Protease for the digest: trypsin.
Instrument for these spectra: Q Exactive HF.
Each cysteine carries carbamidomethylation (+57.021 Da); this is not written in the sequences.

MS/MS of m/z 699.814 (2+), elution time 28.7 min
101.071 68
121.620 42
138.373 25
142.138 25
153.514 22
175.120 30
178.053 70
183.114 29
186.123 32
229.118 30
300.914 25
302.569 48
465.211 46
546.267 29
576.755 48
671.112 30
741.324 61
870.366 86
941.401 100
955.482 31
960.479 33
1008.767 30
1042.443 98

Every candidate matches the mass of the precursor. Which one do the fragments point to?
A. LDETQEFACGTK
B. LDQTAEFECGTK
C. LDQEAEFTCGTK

Result: B, LDQTAEFECGTK.

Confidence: high
Peak labels:
- immonium Q, 101.07
- b2, 229.12
- y4, 465.21
- y10-H2O++, 576.76
- y6, 741.32
- y7, 870.37
- y8, 941.40
- y9, 1042.44